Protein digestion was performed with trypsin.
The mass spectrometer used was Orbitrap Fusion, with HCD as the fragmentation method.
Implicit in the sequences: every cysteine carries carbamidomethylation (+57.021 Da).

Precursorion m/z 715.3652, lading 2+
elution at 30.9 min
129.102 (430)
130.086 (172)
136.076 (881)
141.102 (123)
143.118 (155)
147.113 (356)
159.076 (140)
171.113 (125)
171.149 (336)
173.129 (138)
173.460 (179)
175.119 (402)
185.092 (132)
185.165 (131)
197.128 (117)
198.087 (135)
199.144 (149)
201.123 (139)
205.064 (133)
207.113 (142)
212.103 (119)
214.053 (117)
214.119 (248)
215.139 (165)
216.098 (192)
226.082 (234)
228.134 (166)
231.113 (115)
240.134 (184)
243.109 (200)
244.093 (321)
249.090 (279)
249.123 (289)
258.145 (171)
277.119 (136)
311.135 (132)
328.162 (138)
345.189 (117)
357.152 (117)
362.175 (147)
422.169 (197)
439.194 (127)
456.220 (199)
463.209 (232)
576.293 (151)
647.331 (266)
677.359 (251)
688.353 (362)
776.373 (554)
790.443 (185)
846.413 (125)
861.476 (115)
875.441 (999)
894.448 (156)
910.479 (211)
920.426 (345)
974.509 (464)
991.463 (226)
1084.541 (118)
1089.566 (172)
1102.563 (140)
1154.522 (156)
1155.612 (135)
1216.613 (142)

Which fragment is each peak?
y7 at 875.441, y6 at 776.373, y8 at 974.509, y1 at 175.119, y5 at 647.331, b2 at 214.119, y3 at 463.209, b4 at 456.220, y4 at 576.293, y10 at 1216.613, y9 at 1102.563, b3 at 328.162, b3-NH3 at 311.135, b4-NH3 at 439.194, int. NNQ at 357.152

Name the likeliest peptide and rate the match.
VNNQVVEAICQR
Estimated confidence: 99%